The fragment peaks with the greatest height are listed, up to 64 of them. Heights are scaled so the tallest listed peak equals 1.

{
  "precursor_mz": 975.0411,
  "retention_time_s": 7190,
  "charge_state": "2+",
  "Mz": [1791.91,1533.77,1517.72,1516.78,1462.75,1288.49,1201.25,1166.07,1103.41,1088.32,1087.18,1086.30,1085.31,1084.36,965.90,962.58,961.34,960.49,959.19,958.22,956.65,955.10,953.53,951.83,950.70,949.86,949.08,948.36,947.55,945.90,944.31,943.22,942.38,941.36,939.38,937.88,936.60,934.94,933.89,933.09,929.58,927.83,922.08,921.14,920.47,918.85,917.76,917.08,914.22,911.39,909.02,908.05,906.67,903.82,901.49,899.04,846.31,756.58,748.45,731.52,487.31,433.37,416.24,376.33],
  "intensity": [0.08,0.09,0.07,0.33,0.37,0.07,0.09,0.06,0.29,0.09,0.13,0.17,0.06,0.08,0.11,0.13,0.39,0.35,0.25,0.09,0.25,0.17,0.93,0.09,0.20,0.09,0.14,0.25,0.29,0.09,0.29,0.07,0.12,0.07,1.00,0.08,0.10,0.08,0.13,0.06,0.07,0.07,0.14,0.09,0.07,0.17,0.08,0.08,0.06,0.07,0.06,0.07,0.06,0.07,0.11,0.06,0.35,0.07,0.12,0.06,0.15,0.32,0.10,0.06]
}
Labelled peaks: y1 at 376.33, y2 at 433.37, y5 at 748.45, y11 at 1462.75, y12 at 1533.77, b2 at 416.24, b3 at 487.31, b5 at 731.52, b6 at 846.31, b12 at 1516.78, parent-H2O++ at 965.90, b12 M+1 at 1517.72
Top hit: [+229.1629]-SVAPFDQNLSIDGK[+229.1629] (confident)
Mods: a TMT 6/10/11-plex tag on the N-terminus and a TMT 6/10/11-plex tag on K14; Molecular formula: C81[13C]8H143N19[15N]2O27; Calculated mass: 1948.0671 Da; Precursor error: +0.3 ppm; Bond coverage: 7 of 13; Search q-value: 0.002; Protein's organism: Homo sapiens; Measured neutral mass: 1948.068 Da; Specificity: one end was not made by the enzyme

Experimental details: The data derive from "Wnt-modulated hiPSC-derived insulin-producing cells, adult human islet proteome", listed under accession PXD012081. Sample from Homo sapiens. The protein sample was treated with trypsin for digestion. Acquired on Orbitrap Fusion with CID. Expect fragment mass errors of up to 0.5 m/z.